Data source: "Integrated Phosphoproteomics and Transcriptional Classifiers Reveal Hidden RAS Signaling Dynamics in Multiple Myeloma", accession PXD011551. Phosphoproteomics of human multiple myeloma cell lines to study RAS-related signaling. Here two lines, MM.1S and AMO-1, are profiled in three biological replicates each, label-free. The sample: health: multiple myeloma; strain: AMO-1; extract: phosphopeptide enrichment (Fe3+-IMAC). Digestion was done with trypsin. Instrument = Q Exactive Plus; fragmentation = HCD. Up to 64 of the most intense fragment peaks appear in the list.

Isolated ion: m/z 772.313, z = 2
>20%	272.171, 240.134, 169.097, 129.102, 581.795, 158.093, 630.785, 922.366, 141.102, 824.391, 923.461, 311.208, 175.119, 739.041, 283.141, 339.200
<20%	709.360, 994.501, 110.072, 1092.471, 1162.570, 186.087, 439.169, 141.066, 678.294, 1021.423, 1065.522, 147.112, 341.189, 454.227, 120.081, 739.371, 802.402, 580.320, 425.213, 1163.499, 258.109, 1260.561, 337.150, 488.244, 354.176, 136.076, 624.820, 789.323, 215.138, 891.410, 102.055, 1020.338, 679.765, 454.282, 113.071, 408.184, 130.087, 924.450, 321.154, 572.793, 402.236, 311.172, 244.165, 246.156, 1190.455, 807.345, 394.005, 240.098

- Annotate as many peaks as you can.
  [(175.119, "y1"), (272.171, "y2"), (439.169, "y3"), (1020.338, "y8"), (1190.455, "y10"), (679.765, "y12(2+)"), (186.087, "b2"), (283.141, "b3"), (354.176, "b4"), (425.213, "b5"), (341.189, "y3-H3PO4"), (678.294, "y6-H3PO4"), (807.345, "y7-H3PO4"), (922.366, "y8-H3PO4"), (1021.423, "y9-H3PO4"), (1092.471, "y10-H3PO4"), (1163.499, "y11-H3PO4"), (1260.561, "y12-H3PO4"), (630.785, "y12-H3PO4(2+)"), (337.150, "b4-NH3"), (408.184, "b5-NH3"), (158.093, "a2"), (240.134, "int(APA)"), (311.172, "int(APAA)"), (339.200, "int(PAAV)"), (454.227, "int(PAAVD)"), (102.055, "immonium E")]

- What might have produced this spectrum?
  {"NAPAAVDEGS(+79.97)IS(+79.97)PR": 0.99}

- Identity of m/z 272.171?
  m/z 272.171 = y2; the last 2 residues (PR), charge 1+.

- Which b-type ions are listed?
  b2, b3, b4 and b5.